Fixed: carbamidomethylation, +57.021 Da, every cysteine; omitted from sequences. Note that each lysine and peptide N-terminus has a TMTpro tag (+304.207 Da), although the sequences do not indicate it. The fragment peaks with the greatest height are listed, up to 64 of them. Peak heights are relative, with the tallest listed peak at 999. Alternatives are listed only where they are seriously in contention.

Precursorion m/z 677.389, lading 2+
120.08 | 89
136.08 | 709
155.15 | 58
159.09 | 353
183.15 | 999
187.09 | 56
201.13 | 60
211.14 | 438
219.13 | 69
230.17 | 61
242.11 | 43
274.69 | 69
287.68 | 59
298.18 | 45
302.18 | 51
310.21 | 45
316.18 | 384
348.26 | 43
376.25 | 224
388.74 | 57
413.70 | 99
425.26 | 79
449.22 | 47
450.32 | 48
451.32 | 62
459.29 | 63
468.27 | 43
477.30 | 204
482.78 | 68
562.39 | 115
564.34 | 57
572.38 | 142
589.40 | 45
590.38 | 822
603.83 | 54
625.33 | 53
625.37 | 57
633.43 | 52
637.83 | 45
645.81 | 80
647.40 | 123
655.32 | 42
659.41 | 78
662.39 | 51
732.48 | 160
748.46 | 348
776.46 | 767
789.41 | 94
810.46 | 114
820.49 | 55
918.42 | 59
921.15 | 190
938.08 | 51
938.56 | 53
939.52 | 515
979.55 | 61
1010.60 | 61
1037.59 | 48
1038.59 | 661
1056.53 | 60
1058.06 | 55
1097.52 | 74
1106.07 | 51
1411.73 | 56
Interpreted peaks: 219.13 = y2, 316.18 = y3, 376.25 = b1, 477.30 = b2, 590.38 = b3, 776.46 = b4, 939.52 = b5, 1038.59 = b6, 201.13 = y2-H2O, 298.18 = y3-H2O, 459.29 = b2-H2O, 572.38 = b3-H2O, 348.26 = a1, 562.39 = a3, 748.46 = a4, 1010.60 = a6, 183.15 = int(PL-CO), 211.14 = int(PL), 310.21 = int(VPL), 449.22 = int(WYV), 136.08 = immonium Y, 159.09 = immonium W
Sequence: ATLWYVPLS
Estimated confidence: 99%
Formula: C60[13C]7H101N11[15N]2O16; Theoretical neutral mass: 1352.7665 Da; Cleavages seen: 7 of 8; Protein match: Cytosolic acyl coenzyme A thioester hydrolase (ACOT7, O00154); Location: 158-166; Taxon: Homo sapiens; Measured neutral mass: 1352.763 Da

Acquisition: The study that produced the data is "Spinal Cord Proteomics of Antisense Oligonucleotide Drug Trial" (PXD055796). The sample was sourced from Homo sapiens. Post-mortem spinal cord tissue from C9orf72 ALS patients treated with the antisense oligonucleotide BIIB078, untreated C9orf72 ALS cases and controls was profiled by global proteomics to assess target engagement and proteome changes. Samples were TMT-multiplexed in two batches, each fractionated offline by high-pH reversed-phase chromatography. Sample details: run type: fraction series; material: spinal cord tissue; extract: high-pH reversed-phase peptide fraction; fraction: 23. Proteolysis: trypsin. Mass spectrometer Orbitrap Astral, fragmentation HCD.